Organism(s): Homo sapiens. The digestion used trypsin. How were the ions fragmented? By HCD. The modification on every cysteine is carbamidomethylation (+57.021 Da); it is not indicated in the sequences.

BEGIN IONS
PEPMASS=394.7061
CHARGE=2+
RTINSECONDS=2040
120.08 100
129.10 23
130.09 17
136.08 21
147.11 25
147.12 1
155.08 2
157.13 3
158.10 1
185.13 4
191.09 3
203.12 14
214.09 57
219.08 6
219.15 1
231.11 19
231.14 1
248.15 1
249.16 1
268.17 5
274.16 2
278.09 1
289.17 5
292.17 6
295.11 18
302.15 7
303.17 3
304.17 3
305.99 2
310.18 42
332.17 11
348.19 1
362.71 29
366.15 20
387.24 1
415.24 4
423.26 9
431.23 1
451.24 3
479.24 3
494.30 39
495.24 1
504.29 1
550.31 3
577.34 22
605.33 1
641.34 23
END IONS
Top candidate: FM[Oxidation]ALYK
Chance of being right: 0.99
Alternative assignments: none
Modifications: oxidation on M2; Chemical formula: C38H57N7O9S; Calculated mass: 787.3938 Da; Mass error: +4.8 ppm; Matched intensity: 80%; Backbone bonds with an ion: 5 of 5; Measured neutral mass: 787.398 Da
Peak identities:
120.08	imm F
129.10	y1-H2O
130.09	y1-NH3
136.08	imm Y
147.11	y1
157.13	int AL-CO
185.13	int AL
191.09	int M[Oxidation]A-CO
219.08	int M[Oxidation]A
231.11	b2-CH4SO
292.17	y2-H2O
295.11	b2
302.15	b3-CH4SO
310.18	y2
332.17	int M[Oxidation]AL
348.19	int ALY
362.71	prec-CH4SO^2+
366.15	b3
415.24	b4-CH4SO
423.26	y3
451.24	a4
479.24	b4
494.30	y4
577.34	y5-CH4SO
641.34	y5